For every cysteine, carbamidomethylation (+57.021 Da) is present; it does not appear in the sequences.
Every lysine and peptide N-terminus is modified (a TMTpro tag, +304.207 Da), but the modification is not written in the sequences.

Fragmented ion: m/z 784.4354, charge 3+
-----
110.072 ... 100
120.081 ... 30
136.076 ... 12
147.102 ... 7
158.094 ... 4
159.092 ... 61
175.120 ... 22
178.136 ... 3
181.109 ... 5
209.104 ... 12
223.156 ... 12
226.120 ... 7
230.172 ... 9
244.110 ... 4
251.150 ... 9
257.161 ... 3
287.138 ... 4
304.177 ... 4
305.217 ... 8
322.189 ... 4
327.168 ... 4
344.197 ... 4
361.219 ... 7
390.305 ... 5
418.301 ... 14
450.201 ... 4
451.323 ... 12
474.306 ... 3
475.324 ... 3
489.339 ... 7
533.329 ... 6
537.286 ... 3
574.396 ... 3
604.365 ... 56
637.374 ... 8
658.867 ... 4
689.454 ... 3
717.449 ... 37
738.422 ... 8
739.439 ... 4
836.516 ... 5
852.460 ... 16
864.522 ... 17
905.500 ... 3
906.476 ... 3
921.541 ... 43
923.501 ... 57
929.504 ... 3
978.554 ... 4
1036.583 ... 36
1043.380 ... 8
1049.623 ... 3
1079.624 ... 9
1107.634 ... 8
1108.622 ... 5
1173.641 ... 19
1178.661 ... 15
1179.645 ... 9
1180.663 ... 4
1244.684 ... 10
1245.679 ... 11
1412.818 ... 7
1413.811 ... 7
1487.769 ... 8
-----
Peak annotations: 110.072 (immonium H); 120.081 (immonium F); 136.076 (immonium Y); 158.094 (y1-NH3); 159.092 (immonium W); 175.120 (y1); 181.109 (int. AH-CO); 209.104 (int. AH); 223.156 (int. HL-CO); 244.110 (int. GW); 251.150 (int. HL); 257.161 (y2-NH3); 287.138 (int. ANT); 305.217 (intact tag); 322.189 (int. AHL); 344.197 (y3-NH3); 361.219 (y3); 390.305 (a1); 418.301 (b1); 450.201 (int. ANTY); 474.306 (y4); 489.339 (b2); 604.365 (b3); 637.374 (y5); 689.454 (a4); 717.449 (b4); 738.422 (y6); 852.460 (y7); 864.522 (b5); 905.500 (y8-H2O); 906.476 (y8-NH3); 921.541 (b6); 923.501 (y8); 1036.583 (y9); 1079.624 (a7); 1107.634 (b7); 1173.641 (y10); 1178.661 (b8); 1244.684 (y11); 1245.679 (y11 M+1); 1487.769 (y13)
Interpretation: LADLFGWAHLANTYISVR
Chance of being right: 0.99
Alternatives: none found
Modifications: only the fixed ones
Molecular formula: C104[13C]7H168N26[15N]2O28
Calculated mass: 2350.2758 Da
Intensity explained: 85%
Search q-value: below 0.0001
Source protein: Gamma-adducin (Add3, Q9QYB5)
Protein's organism: Mus musculus
Residues the ladder does not order: S16-V17

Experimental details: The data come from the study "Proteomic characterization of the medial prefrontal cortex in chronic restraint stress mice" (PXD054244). The origin of the sample is Mus musculus. Experimental condition: material: medial prefrontal cortex. The protease used was trypsin. The data come from Orbitrap Fusion Lumos.